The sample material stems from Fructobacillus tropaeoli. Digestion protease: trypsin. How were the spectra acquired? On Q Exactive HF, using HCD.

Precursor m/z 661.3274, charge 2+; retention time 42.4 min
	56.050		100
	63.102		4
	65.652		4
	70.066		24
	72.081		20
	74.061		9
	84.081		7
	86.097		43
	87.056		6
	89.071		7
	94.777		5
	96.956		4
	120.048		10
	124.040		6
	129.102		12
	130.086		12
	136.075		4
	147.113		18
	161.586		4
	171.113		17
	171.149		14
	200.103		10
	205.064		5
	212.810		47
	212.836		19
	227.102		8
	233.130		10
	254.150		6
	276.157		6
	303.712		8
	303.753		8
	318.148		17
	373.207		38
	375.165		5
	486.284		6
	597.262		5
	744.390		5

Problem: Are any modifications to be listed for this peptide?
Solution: Yes. Modification(s): oxidation on M3.

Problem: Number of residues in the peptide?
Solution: Residue count: 12.

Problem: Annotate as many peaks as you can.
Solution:
m/z 147.113: y1
m/z 276.157: y2
m/z 373.207: y3
m/z 744.390: y7
m/z 171.113: b2
m/z 318.148: b3
m/z 129.102: y1-H2O
m/z 130.086: y1-NH3
m/z 254.150: b3-CH4SO
m/z 375.165: PYN internal
m/z 70.066: immonium P
m/z 84.081: immonium K-NH3
m/z 86.097: immonium L/I
m/z 87.056: immonium N
m/z 136.075: immonium Y

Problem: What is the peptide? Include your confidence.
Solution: LGM[+15.9949]PYNGSLPEK
Estimated probability: 99%

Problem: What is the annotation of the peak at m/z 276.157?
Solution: m/z 276.157 is identified as y2, representing the last 2 residues (EK), charge 1+.

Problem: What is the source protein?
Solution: MMPL/SSD domain (R53137_KAKDMLNK_01120, A0ABM9MXN6), residues 380 to 391.

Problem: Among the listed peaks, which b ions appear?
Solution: b2 and b3.